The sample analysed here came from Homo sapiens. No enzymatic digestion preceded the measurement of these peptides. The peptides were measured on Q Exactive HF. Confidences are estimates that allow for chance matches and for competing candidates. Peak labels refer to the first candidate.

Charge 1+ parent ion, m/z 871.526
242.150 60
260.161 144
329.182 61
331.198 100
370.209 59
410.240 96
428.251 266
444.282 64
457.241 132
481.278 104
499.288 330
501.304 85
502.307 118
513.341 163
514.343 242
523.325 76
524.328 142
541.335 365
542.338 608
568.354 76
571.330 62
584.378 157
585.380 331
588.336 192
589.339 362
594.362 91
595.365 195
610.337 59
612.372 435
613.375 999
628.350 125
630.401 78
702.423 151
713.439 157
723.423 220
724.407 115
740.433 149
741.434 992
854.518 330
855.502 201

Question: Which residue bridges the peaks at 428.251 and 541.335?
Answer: The gap equals 113.084 and corresponds to leucine or isoleucine (L/I), which has a residue mass of 113.084.

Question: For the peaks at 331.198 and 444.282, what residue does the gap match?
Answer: It works out to 113.084, which fits leucine or isoleucine (L/I) (residue mass 113.084).

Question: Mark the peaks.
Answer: 260.161 (y2) | 331.198 (y3) | 444.282 (y4) | 501.304 (y5) | 588.336 (y6) | 428.251 (b5) | 541.335 (b6) | 612.372 (b7) | 740.433 (b8) | 242.150 (y2-H2O) | 410.240 (b5-H2O) | 523.325 (b6-H2O) | 594.362 (b7-H2O) | 513.341 (a6) | 584.378 (a7) | 329.182 (internal SGLA) | 370.209 (internal GLAQ)

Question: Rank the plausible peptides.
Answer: GLISGLAQL
How sure: almost certain, 98%

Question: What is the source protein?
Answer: Ferroportin (SLC40A1, Q9NP59), residues 373 to 381.

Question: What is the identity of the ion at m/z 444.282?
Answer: For m/z 444.282, the assignment is y4: the last 4 residues (LAQL), charge 1+.

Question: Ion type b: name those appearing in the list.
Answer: b5, b6, b7 and b8.

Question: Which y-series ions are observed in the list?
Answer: y2, y3, y4, y5 and y6.